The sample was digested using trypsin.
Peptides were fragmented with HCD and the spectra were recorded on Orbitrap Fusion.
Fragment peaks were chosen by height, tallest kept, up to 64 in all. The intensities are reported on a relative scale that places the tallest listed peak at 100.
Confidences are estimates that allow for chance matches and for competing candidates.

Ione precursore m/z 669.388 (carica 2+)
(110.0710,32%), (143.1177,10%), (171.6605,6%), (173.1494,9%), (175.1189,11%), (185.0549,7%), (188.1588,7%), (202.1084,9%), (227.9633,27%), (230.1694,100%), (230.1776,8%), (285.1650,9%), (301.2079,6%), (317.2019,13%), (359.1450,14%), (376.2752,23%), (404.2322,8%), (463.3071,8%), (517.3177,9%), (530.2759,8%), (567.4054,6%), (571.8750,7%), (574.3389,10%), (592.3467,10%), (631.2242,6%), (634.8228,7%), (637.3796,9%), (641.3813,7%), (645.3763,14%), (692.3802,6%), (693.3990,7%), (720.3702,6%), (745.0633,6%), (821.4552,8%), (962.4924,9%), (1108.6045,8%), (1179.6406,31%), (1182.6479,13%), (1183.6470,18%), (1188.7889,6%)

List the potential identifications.
[+229.1629]-SSLGATESK[+229.1629] (99%)

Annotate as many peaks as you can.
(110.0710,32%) unassigned, (143.1177,10%) unassigned, (171.6605,6%) unassigned, (173.1494,9%) unassigned, (175.1189,11%) unassigned, (185.0549,7%) unassigned, (188.1588,7%) unassigned, (202.1084,9%) unassigned, (227.9633,27%) unassigned, (230.1694,100%) intact tag, (230.1776,8%) unassigned, (285.1650,9%) unassigned, (301.2079,6%) unassigned, (317.2019,13%) b1, (359.1450,14%) unassigned, (376.2752,23%) y1, (404.2322,8%) b2, (463.3071,8%) y2, (517.3177,9%) b3, (530.2759,8%) unassigned, (567.4054,6%) unassigned, (571.8750,7%) unassigned, (574.3389,10%) b4, (592.3467,10%) y3, (631.2242,6%) unassigned, (634.8228,7%) unassigned, (637.3796,9%) unassigned, (641.3813,7%) unassigned, (645.3763,14%) b5, (692.3802,6%) unassigned, (693.3990,7%) y4, (720.3702,6%) unassigned, (745.0633,6%) unassigned, (821.4552,8%) y6, (962.4924,9%) b8, (1108.6045,8%) unassigned, (1179.6406,31%) unassigned, (1182.6479,13%) unassigned, (1183.6470,18%) unassigned, (1188.7889,6%) unassigned

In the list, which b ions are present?
b1, b2, b3, b4, b5 and b8.

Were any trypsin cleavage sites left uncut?
Missed sites: 0.

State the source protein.
LD36405p (CG9506, A8WHJ2), residues 763 to 771 (not unique: other genes encoding it, 1).

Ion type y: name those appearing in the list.
y1, y2, y3, y4 and y6.